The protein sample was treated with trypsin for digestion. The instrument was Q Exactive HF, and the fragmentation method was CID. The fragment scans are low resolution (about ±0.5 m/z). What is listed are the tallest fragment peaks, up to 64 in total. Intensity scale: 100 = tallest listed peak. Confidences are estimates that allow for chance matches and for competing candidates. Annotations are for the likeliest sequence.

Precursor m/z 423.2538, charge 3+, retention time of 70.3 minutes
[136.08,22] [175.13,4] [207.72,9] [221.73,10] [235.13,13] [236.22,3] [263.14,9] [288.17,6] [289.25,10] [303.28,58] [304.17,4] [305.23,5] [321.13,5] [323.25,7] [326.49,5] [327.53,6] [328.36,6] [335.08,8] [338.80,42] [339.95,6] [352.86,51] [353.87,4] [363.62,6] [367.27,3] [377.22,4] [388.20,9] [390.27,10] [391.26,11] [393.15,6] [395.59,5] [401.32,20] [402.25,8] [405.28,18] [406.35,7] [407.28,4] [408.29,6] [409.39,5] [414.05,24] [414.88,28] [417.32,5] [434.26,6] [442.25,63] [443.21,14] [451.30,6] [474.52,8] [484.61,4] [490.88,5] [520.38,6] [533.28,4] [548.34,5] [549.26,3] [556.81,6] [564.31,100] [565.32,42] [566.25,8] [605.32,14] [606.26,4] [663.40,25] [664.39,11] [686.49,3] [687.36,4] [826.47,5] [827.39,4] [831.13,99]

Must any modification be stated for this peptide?
Yes. Mods: a TMTpro tag on the N-terminus.

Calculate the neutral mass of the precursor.
1266.740 Da, i.e. (m/z − 1.00728) × 3.

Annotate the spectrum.
175.13 = y1 | 288.17 = y2 | 401.32 = y3 | 564.31 = y4 | 663.40 = y5 | 826.47 = y6 | 414.05 = y6++ | 442.25 = b1 | 221.73 = b1++ | 605.32 = b2 | 303.28 = b2++ | 352.86 = b3++ | 434.26 = b4++ | 490.88 = b5++ | 136.08 = Y immonium | 443.21 = b1 iso1 | 565.32 = y4 iso1 | 606.26 = b2 iso1 | 664.39 = y5 iso1

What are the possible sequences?
  (+304.21)-HYVYIIR, near certain, 99%

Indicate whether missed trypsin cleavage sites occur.
It has none.

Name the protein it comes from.
SH3 and PX domain-containing protein 2B (SH3PXD2B, A1X283), residues 24 to 30.

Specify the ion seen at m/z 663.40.
The ion y5 accounts for m/z 663.40: the last 5 residues (VYIIR), charge 1+.